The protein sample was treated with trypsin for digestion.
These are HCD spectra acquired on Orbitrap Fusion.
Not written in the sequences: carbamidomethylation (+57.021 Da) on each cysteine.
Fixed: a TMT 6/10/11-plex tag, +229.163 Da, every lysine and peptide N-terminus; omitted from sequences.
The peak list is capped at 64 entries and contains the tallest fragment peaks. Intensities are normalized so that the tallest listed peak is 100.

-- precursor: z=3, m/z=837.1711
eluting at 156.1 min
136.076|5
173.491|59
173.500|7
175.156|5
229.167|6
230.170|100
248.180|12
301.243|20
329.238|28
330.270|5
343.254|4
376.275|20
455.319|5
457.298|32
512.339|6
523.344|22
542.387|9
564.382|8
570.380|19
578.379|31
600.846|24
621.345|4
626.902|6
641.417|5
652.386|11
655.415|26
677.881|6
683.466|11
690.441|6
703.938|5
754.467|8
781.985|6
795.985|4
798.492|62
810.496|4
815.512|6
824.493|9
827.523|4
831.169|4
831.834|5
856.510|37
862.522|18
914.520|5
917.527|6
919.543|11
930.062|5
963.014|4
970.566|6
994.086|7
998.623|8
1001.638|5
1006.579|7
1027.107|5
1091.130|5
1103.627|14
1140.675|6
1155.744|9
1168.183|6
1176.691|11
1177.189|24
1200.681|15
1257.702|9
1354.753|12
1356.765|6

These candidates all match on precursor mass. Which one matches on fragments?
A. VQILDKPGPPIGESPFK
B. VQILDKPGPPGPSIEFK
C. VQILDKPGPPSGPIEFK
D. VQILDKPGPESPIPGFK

Answer: C, VQILDKPGPPSGPIEFK. A count of matched b and y ions gives 24 for A, 25 for B, 29 for C and 23 for D.

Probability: 0.99
Peaks accounted for: 230.17: whole tag, 301.24: a1+, 329.24: b1+, 376.28: y1+, 455.32: internal KP, 457.30: b2+, 512.34: internal KPG, 523.34: y2+, 542.39: a3+, 570.38: b3+, 578.38: b6++, 600.85: y9++, 626.90: b7++, 652.39: y3+, 655.42: b8++, 677.88: y11++, 683.47: b4+, 703.94: b9++, 795.99: b11++, 798.49: b5+, 824.49: b12++, 831.17: precursor-H2O+++, 856.51: y12++, 862.52: y5+, 919.54: y6+, 970.57: y14++, 994.09: b15++, 1006.58: y7+, 1027.11: y15++, 1091.13: y16++, 1103.63: y8+, 1155.74: b6+, 1200.68: y9+, 1257.70: y10+, 1354.75: y11+